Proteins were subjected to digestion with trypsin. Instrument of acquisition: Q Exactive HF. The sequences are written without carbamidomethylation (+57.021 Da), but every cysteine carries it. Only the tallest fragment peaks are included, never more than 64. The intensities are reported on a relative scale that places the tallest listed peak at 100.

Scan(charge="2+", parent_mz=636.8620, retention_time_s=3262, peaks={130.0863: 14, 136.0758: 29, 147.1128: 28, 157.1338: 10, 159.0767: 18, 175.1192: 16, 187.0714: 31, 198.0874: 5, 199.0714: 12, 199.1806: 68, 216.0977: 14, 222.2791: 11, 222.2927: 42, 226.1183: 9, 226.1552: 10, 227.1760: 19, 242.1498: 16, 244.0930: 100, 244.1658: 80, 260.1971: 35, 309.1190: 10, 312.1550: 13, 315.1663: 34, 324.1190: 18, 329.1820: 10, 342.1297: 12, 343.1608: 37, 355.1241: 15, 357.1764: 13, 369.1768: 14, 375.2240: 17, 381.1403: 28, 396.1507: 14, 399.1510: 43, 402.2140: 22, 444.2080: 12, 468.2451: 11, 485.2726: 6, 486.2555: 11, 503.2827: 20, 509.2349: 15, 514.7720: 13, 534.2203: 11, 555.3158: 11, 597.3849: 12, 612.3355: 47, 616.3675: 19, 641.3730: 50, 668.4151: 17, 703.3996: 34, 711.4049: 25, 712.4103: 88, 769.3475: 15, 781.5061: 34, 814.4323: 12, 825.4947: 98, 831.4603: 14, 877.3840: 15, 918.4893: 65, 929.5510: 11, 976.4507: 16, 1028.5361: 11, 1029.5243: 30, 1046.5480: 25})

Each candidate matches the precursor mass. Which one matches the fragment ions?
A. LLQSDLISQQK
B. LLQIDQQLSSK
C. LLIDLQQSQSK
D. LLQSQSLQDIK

D = LLQSQSLQDIK. The b and y ion matches total 5 for A, 5 for B, 3 for C and 10 for D.

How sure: secure
What each peak is:
- 130.0863: y1-NH3
- 147.1128: y1
- 199.1806: a2
- 227.1760: b2
- 260.1971: y2
- 329.1820: int(LQS)
- 357.1764: int(LQD)
- 375.2240: y3
- 444.2080: int(SLQD)
- 485.2726: y4-H2O
- 486.2555: y4-NH3
- 503.2827: y4
- 514.7720: y9-H2O^2
- 616.3675: y5
- 703.3996: y6
- 814.4323: y7-NH3
- 831.4603: y7
- 918.4893: y8
- 1028.5361: y9-H2O
- 1029.5243: y9-NH3
- 1046.5480: y9